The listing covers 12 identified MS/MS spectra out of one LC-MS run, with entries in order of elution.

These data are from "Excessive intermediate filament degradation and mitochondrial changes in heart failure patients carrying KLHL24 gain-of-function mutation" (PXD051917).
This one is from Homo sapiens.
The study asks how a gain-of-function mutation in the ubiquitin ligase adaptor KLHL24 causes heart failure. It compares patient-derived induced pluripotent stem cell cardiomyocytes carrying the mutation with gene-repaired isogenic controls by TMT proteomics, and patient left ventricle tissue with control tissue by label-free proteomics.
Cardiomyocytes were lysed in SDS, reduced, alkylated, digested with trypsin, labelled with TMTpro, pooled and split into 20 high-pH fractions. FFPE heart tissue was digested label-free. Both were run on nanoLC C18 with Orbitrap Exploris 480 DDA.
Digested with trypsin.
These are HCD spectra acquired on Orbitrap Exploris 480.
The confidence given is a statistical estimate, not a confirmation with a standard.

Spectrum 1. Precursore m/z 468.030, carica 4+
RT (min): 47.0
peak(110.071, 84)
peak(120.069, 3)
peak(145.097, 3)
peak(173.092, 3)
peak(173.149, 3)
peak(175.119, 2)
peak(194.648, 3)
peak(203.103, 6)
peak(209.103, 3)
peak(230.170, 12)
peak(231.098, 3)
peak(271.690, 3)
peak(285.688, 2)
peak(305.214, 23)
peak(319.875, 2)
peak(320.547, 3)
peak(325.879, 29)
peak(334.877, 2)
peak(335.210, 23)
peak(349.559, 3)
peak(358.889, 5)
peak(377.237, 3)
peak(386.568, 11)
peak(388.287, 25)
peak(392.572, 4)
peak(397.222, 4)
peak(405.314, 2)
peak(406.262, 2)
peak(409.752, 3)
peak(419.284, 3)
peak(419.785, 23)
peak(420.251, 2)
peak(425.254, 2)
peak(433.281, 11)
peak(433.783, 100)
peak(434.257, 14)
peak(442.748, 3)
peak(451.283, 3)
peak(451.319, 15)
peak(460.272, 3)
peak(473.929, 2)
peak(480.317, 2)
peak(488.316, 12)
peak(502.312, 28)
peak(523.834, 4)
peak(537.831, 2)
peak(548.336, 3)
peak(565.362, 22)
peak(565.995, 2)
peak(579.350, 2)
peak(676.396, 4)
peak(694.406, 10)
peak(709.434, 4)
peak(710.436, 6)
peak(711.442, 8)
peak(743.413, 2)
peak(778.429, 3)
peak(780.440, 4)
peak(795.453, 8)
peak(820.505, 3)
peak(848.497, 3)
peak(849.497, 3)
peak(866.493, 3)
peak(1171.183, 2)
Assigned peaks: {"451.319": "y1", "565.362": "y2", "694.406": "y3", "795.453": "y4", "866.493": "y5", "434.257": "b1", "433.783": "b2²⁺", "502.312": "b3²⁺", "335.210": "b3³⁺", "537.831": "b4²⁺", "358.889": "b4³⁺", "392.572": "b5³⁺", "548.336": "y2-NH3", "676.396": "y3-H2O", "778.429": "y4-NH3", "579.350": "b5-H2O²⁺", "406.262": "a1", "145.097": "AT-CO internal", "173.092": "AT internal", "203.103": "TE-CO internal", "209.103": "HA internal", "231.098": "TE internal", "110.071": "H immonium", "305.214": "whole tag"}
Interpretation: (tmtpro)-EK(tmtpro)HATENK(tmtpro)
Assignment confidence: high, 99%
Not ruled out: -
PTMs: a TMTpro tag on the N-terminus, a TMTpro tag on K2 and a TMTpro tag on K8
Calculated mass: 1868.0937 Da
Neutral mass: 1868.091 Da

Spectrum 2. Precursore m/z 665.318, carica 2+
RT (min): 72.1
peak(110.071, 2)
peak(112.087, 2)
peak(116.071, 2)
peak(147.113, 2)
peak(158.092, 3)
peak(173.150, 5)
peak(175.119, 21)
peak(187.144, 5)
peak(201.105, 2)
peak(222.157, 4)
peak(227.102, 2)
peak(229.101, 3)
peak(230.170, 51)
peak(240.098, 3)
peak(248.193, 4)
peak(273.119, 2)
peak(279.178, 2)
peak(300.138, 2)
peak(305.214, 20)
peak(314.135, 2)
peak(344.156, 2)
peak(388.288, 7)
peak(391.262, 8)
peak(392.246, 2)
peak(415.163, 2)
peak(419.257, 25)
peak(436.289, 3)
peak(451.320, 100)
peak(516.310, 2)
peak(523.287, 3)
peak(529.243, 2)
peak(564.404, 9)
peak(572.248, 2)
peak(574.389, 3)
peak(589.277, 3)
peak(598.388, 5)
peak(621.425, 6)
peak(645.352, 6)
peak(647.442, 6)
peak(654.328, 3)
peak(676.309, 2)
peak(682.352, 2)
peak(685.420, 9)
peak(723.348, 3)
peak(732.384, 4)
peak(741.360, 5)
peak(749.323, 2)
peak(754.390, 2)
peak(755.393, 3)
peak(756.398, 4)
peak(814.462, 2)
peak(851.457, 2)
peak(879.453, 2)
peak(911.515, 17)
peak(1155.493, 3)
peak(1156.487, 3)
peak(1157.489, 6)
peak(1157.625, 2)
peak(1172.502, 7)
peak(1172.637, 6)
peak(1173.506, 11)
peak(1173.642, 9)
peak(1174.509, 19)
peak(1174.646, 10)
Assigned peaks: {"175.119": "y1", "589.277": "y5", "676.309": "y6", "392.246": "b1", "523.287": "b2", "654.328": "b3", "741.360": "b4", "158.092": "y1-NH3", "273.119": "y2-NH3", "344.156": "y3-NH3", "572.248": "y5-NH3", "723.348": "b4-H2O", "112.087": "R-NH3 immonium", "305.214": "whole tag"}
Interpretation: (tmtpro)-SMMSPMADR
Assignment confidence: fairly high, 90%
Not ruled out: -
PTMs: a TMTpro tag on the N-terminus
Calculated mass: 1328.6212 Da
Taxon: Homo sapiens
Neutral mass: 1328.621 Da

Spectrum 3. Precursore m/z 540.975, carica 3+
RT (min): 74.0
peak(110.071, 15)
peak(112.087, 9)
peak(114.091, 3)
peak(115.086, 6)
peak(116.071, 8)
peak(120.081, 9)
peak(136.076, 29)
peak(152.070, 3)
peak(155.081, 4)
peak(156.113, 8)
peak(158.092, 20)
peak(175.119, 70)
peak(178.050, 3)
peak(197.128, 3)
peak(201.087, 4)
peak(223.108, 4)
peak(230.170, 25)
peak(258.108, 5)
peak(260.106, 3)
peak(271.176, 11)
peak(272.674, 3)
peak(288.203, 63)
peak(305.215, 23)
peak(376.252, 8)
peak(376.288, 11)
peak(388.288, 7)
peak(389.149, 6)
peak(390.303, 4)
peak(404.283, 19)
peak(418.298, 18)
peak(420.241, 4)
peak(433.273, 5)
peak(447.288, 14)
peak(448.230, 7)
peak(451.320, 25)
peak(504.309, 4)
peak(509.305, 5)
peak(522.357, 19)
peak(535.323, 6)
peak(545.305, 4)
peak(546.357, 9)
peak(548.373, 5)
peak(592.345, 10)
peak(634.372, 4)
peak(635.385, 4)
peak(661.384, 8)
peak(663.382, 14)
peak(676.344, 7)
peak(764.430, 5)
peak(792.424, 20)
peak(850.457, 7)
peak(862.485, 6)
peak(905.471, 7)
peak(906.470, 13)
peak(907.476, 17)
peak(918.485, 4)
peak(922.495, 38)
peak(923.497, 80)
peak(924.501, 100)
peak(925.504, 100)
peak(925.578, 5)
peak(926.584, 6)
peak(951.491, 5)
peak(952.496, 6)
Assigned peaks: {"451.320": "y1", "522.357": "y2", "418.298": "b1", "546.357": "b2", "661.384": "b3", "918.485": "b6-H2O", "390.303": "a1", "136.076": "Y immonium", "305.215": "whole tag"}
Interpretation: (tmtpro)-LQDTSSYAK(tmtpro)
Assignment confidence: fairly high, 90%
Not ruled out: -
PTMs: a TMTpro tag on the N-terminus and a TMTpro tag on K9
Calculated mass: 1619.9016 Da
Taxon: Homo sapiens
Neutral mass: 1619.903 Da
Further peaks fit a co-eluting peptide: (tmtpro)-VMGAELR/2 at m/z 540.31, with y1 175.119, y2 288.203, b2 535.323, y5 545.305, b3 592.345, b4 663.382, y6 676.344, b5 792.424

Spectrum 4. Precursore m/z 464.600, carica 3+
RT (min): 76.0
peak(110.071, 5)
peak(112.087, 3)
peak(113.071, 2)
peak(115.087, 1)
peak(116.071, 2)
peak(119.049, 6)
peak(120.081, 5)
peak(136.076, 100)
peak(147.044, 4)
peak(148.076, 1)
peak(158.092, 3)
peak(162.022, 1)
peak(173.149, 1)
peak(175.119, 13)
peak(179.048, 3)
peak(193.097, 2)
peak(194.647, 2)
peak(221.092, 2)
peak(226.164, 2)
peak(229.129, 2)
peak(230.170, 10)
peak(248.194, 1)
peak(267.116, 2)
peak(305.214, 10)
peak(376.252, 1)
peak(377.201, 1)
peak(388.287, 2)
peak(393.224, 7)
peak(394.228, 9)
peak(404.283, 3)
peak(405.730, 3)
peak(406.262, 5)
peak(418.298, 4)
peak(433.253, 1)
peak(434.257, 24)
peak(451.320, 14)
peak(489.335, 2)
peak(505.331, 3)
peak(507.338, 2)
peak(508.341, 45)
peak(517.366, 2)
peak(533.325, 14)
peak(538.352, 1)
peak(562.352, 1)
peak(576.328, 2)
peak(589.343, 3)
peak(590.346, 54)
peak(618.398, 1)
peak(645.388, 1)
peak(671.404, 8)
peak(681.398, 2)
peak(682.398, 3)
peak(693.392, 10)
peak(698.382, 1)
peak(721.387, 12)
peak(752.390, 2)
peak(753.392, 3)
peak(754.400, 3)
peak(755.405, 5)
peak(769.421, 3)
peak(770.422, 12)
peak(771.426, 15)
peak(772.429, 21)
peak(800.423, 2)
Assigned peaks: {"451.320": "y1", "226.164": "y1²⁺", "508.341": "y2", "671.404": "y3", "434.257": "b1", "533.325": "b2", "590.346": "b3", "721.387": "b4", "406.262": "a1", "505.331": "a2", "562.352": "a3", "693.392": "a4", "193.097": "YG-CO internal", "221.092": "YG internal", "136.076": "Y immonium", "305.214": "whole tag"}
Interpretation: (tmtpro)-EVGMYGK(tmtpro)
Assignment confidence: high, 98%
Not ruled out: -
PTMs: a TMTpro tag on the N-terminus and a TMTpro tag on K7
Calculated mass: 1390.7776 Da
Taxon: Homo sapiens
Neutral mass: 1390.778 Da

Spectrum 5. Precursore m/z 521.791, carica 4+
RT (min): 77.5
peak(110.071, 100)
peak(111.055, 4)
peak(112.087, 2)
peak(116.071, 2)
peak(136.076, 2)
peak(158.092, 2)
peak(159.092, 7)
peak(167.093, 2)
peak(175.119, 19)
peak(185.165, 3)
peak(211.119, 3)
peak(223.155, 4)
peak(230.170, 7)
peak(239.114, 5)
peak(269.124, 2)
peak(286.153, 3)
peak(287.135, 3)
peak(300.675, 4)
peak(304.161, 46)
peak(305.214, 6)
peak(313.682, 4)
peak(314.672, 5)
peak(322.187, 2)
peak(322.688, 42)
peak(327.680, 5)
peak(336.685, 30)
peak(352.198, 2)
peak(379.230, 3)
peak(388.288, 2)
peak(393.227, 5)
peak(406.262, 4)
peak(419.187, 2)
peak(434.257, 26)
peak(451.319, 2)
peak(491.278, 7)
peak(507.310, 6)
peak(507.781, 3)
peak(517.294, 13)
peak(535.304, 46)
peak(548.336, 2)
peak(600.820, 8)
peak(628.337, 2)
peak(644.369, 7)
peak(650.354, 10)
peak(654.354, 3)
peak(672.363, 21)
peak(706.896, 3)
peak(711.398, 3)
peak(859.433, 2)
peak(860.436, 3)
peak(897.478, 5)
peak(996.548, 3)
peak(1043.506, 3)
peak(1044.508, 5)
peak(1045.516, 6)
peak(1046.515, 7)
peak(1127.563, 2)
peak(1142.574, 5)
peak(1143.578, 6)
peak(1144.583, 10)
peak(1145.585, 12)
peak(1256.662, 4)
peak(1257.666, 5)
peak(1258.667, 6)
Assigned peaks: {"175.119": "y1", "304.161": "y2", "419.187": "y3", "507.781": "y5²⁺", "600.820": "y6²⁺", "650.354": "y7²⁺", "706.896": "y8²⁺", "434.257": "b1", "535.304": "b2", "672.363": "b3", "336.685": "b3²⁺", "393.227": "b4²⁺", "158.092": "y1-NH3", "286.153": "y2-H2O", "287.135": "y2-NH3", "996.548": "y5-H2O", "654.354": "b3-H2O", "327.680": "b3-H2O²⁺", "406.262": "a1", "507.310": "a2", "644.369": "a3", "211.119": "TH-CO internal", "239.114": "TH internal", "352.198": "THI internal", "548.336": "K(tmtpro)D internal", "711.398": "YK(tmtpro)D internal", "897.478": "WYK(tmtpro)D internal", "110.071": "H immonium", "112.087": "R-NH3 immonium", "136.076": "Y immonium", "159.092": "W immonium", "305.214": "whole tag"}
Interpretation: (tmtpro)-ETHIVWYK(tmtpro)DER
Assignment confidence: high, 99%
Not ruled out: -
PTMs: a TMTpro tag on the N-terminus and a TMTpro tag on K8
Calculated mass: 2083.1348 Da
Taxon: Homo sapiens
Neutral mass: 2083.135 Da

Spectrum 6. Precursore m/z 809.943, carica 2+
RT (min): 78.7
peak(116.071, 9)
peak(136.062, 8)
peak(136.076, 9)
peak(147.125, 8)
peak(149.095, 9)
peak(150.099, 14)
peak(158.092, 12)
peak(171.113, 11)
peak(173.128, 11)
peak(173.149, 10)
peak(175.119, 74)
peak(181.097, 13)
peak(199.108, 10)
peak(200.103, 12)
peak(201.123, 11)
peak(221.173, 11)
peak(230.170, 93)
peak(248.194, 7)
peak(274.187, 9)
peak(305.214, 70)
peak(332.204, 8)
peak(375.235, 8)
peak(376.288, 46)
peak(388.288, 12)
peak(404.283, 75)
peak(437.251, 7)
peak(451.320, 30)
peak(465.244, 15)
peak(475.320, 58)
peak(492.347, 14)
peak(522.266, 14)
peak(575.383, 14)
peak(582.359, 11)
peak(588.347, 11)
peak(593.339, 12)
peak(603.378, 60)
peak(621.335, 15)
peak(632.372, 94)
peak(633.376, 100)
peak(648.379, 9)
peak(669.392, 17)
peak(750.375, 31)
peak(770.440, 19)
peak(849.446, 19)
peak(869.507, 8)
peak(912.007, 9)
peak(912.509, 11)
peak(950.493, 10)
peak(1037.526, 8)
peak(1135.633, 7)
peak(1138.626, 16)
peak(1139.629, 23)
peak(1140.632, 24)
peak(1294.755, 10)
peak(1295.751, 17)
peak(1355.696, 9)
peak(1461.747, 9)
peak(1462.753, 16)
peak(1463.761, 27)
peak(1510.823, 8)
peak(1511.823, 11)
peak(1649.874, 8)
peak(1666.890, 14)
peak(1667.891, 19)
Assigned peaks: {"451.320": "y1", "582.359": "y2", "669.392": "y3", "770.440": "y4", "869.507": "y5", "465.244": "b1", "522.266": "b2", "621.335": "b3", "750.375": "b4", "849.446": "b5", "950.493": "b6", "1037.526": "b7", "437.251": "a1", "593.339": "a3", "305.214": "whole tag"}
Interpretation: (tmtpro)-C(cam)GVEVTSMK(tmtpro)
Assignment confidence: high, 99%
Not ruled out: -
PTMs: a TMTpro tag on the N-terminus, carbamidomethylation on C1 and a TMTpro tag on K9
Calculated mass: 1617.8715 Da
Taxon: Homo sapiens
Neutral mass: 1617.871 Da

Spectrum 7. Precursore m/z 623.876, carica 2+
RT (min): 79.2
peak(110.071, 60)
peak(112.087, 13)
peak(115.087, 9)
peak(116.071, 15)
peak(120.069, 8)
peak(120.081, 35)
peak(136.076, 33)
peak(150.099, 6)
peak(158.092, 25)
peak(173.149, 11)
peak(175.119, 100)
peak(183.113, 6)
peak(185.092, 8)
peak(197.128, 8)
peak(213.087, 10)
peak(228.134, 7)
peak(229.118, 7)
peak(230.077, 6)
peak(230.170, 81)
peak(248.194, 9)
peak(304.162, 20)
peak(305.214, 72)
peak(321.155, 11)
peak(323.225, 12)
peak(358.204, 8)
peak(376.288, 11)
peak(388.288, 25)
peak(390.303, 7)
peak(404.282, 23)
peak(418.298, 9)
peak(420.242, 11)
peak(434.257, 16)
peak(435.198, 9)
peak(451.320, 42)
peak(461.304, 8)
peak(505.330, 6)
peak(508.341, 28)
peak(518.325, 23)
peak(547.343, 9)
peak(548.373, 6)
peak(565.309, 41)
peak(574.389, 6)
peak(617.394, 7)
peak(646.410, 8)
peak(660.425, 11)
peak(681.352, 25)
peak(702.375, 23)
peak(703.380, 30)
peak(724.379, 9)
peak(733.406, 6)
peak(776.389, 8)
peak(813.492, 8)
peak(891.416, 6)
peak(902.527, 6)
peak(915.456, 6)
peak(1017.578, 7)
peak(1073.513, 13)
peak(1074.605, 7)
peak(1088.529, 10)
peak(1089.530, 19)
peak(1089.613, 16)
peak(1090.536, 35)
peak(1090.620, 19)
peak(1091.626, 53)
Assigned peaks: {"175.119": "y1", "813.492": "y7", "434.257": "b1", "547.343": "b2", "660.425": "b3", "902.527": "b5", "158.092": "y1-NH3", "112.087": "R-NH3 immonium", "305.214": "whole tag"}
Interpretation: (tmtpro)-EILQNVAR
Assignment confidence: fairly high, 90%
Not ruled out: -
PTMs: a TMTpro tag on the N-terminus
Calculated mass: 1245.7366 Da
Taxon: Homo sapiens
Neutral mass: 1245.737 Da

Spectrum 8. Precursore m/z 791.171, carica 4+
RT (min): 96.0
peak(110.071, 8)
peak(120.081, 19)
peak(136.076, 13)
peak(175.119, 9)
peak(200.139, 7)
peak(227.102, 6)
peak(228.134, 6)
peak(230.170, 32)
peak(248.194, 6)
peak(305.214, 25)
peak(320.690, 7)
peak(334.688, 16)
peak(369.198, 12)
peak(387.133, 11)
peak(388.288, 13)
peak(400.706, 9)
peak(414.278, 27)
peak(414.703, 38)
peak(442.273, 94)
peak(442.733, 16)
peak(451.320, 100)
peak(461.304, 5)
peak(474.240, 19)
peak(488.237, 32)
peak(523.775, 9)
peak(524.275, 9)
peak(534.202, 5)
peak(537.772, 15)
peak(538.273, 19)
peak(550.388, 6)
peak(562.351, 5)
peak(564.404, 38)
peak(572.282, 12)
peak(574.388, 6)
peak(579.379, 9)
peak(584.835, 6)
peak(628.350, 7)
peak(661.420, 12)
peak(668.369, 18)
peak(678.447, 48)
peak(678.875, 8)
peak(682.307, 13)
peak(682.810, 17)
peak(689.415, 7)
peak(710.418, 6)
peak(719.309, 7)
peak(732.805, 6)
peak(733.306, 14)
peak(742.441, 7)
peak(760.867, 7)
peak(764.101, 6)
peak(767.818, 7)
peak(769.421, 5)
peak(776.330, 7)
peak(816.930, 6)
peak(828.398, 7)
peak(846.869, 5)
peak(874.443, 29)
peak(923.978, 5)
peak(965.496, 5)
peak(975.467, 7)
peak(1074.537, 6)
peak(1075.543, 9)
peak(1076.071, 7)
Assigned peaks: {"451.320": "y1", "579.379": "y2", "742.441": "y3", "584.835": "b5²⁺", "628.350": "b6²⁺", "678.875": "b7²⁺", "816.930": "b9²⁺", "874.443": "b10²⁺", "923.978": "b11²⁺", "562.351": "y2-NH3", "965.496": "b12-H2O²⁺", "120.081": "F immonium", "136.076": "Y immonium", "305.214": "whole tag"}
Interpretation: (tmtpro)-MDK(tmtpro)NASTFEDVTQVSSAYQK(tmtpro)
Assignment confidence: fairly high, 90%
Not ruled out: -
PTMs: a TMTpro tag on the N-terminus, a TMTpro tag on K3 and a TMTpro tag on K20
Calculated mass: 3160.6532 Da
Taxon: Homo sapiens
Neutral mass: 3160.655 Da

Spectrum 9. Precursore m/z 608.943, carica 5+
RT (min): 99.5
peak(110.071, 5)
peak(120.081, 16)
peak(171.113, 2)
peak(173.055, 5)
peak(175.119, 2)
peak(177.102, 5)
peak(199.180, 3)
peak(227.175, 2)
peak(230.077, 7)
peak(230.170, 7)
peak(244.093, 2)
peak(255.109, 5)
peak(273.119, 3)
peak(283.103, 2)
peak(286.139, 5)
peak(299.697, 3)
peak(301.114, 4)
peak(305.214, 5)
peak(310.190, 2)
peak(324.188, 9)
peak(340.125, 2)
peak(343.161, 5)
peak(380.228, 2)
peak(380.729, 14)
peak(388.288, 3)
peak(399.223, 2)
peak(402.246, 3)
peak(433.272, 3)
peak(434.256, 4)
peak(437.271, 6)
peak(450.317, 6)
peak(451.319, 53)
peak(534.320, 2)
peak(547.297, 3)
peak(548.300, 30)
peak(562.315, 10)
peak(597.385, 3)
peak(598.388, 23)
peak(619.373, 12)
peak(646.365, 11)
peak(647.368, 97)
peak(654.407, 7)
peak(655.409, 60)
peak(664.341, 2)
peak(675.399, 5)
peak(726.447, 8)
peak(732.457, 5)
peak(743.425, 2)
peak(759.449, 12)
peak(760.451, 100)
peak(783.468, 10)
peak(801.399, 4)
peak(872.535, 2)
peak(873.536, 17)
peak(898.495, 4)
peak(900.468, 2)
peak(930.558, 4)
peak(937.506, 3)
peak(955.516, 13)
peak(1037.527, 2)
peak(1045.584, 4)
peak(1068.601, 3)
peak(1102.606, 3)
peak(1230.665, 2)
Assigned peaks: {"175.119": "y1", "402.246": "y4", "664.341": "y6", "801.399": "y7", "900.468": "y8", "1037.527": "y9", "433.272": "b1", "562.315": "b2", "675.399": "b3", "534.320": "a2", "110.071": "H immonium", "120.081": "F immonium", "305.214": "whole tag"}
Interpretation: (tmtpro)-QEILENK(tmtpro)DVVVQHVHFDGLGR
Assignment confidence: fairly high, 90%
Not ruled out: -
PTMs: a TMTpro tag on the N-terminus and a TMTpro tag on K7
Calculated mass: 3039.6751 Da
Taxon: Homo sapiens
Neutral mass: 3039.679 Da

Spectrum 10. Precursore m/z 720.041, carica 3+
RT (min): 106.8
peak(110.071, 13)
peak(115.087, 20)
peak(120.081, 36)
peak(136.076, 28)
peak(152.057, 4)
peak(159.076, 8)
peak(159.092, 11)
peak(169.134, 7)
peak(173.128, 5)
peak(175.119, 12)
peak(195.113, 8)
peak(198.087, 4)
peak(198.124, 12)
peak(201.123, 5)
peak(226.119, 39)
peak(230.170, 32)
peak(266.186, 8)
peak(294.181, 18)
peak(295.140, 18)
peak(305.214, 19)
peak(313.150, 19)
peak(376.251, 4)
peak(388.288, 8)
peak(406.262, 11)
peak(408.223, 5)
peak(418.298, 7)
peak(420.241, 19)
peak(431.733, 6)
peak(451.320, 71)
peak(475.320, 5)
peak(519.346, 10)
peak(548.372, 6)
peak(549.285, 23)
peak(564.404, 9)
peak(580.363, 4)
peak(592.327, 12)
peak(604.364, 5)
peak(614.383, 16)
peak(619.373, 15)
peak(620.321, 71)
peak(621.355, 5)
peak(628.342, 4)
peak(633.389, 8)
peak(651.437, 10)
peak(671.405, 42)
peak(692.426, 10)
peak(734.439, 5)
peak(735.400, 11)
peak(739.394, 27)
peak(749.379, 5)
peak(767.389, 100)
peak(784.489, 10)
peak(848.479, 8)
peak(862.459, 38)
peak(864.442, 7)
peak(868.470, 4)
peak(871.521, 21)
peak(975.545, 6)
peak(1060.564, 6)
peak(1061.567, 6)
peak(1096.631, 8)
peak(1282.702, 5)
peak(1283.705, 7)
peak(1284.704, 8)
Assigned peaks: {"451.320": "y1", "580.363": "y2", "418.298": "b1", "475.320": "b2", "604.364": "b3", "735.400": "b4", "159.092": "W immonium", "305.214": "whole tag"}
Interpretation: (tmtpro)-LGEMWNNLNDSEK(tmtpro)
Assignment confidence: fairly high, 90%
Not ruled out: -
PTMs: a TMTpro tag on the N-terminus and a TMTpro tag on K13
Calculated mass: 2157.1021 Da
Taxon: Homo sapiens
Neutral mass: 2157.101 Da
Further peaks fit a co-eluting peptide: (tmtpro)-DEAFPPVPQSLGYK(tmtpro)/3 at m/z 719.40, with b2 549.285, y2 614.383, b3 620.321, y3 671.405, b4 767.389, y4 784.489, b5 864.442, y5 871.521, b7 1060.564, y7 1096.631

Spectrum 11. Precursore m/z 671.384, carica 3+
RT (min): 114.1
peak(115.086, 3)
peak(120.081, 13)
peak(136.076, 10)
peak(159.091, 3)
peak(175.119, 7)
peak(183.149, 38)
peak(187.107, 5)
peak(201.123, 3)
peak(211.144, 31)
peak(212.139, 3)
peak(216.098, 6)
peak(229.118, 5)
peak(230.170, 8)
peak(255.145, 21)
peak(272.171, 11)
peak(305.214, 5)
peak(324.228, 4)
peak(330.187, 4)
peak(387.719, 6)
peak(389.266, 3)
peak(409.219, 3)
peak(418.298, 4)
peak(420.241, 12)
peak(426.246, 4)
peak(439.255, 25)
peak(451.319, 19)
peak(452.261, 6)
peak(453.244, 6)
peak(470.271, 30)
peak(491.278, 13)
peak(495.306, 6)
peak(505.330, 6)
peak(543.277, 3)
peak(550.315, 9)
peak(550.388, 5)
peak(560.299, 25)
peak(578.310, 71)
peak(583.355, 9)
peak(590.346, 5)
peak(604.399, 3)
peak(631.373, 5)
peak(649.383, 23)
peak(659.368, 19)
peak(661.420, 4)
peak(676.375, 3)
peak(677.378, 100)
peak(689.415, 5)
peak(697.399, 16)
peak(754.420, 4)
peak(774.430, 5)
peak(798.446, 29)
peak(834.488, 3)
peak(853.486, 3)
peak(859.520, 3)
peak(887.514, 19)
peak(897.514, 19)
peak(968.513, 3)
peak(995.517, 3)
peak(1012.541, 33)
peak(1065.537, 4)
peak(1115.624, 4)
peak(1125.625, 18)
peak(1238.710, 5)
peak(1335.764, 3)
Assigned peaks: {"175.119": "y1", "272.171": "y2", "470.271": "y4", "583.355": "y5", "697.399": "y6", "798.446": "y7", "897.514": "y8", "1012.541": "y9", "1125.625": "y10", "1238.710": "y11", "1335.764": "y12", "420.241": "b1", "491.278": "b2", "578.310": "b3", "677.378": "b4", "774.430": "b5", "887.514": "b6", "1115.624": "b8", "255.145": "y2-NH3", "452.261": "y4-H2O", "453.244": "y4-NH3", "995.517": "y9-NH3", "560.299": "b3-H2O", "659.368": "b4-H2O", "550.315": "a3", "649.383": "a4", "859.520": "a6", "183.149": "PL-CO internal", "187.107": "SV internal", "201.123": "VT internal", "211.144": "PL internal", "216.098": "TN internal", "229.118": "ID internal", "324.228": "PLI internal", "439.255": "PLID internal", "305.214": "whole tag"}
Interpretation: (tmtpro)-DASVPLIDVTNLPTPR
Assignment confidence: high, 99%
Not ruled out: -
PTMs: a TMTpro tag on the N-terminus
Calculated mass: 2011.1274 Da
Taxon: Homo sapiens
Neutral mass: 2011.130 Da

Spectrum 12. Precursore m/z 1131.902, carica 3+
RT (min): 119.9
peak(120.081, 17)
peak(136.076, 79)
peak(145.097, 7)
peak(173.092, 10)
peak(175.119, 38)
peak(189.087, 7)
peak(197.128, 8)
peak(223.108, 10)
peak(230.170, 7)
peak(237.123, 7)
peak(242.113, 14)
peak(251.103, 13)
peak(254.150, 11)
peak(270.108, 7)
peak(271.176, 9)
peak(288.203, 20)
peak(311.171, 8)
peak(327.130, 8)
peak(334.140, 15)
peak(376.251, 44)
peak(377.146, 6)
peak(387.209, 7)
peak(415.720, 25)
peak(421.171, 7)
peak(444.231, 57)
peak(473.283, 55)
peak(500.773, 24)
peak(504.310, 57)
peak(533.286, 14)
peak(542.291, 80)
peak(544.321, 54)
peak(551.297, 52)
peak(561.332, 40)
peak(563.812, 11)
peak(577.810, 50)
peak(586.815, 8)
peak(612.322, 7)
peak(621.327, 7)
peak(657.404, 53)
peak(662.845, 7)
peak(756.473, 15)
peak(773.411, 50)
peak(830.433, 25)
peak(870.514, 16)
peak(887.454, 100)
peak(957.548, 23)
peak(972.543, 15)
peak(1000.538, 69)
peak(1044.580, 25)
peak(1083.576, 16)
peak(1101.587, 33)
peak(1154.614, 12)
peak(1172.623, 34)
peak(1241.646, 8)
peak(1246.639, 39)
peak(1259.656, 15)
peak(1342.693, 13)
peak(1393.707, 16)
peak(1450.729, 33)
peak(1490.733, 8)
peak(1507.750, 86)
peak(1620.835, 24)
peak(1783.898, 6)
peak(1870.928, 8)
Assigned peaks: {"175.119": "y1", "288.203": "y2", "473.283": "y4", "544.321": "y5", "657.404": "y6", "756.473": "y7", "870.514": "y8", "957.548": "y9", "1044.580": "y10", "1246.639": "y12", "1393.707": "y13", "1450.729": "y14", "1507.750": "y15", "1620.835": "y16", "1783.898": "y17", "1870.928": "y18", "376.251": "b1", "504.310": "b2", "561.332": "b3", "773.411": "b5", "830.433": "b6", "887.454": "b7", "1000.538": "b8", "1101.587": "b9", "1172.623": "b10", "1259.656": "b11", "271.176": "y2-NH3", "1490.733": "y15-NH3", "1083.576": "b9-H2O", "1154.614": "b10-H2O", "1241.646": "b11-H2O", "1342.693": "b12-H2O", "972.543": "a8", "145.097": "TA-CO internal", "173.092": "TA internal", "189.087": "ST internal", "223.108": "YS-CO internal", "251.103": "YS internal", "270.108": "GPD internal", "327.130": "GPDG internal", "377.146": "GGFD internal", "120.081": "F immonium", "136.076": "Y immonium"}
Interpretation: (tmtpro)-AQGPDGGLTASTYSYLGGFDSSSNVLAGQLR
Assignment confidence: high, 99%
Not ruled out: -
PTMs: a TMTpro tag on the N-terminus
Calculated mass: 3392.6809 Da
Taxon: Homo sapiens
Neutral mass: 3392.684 Da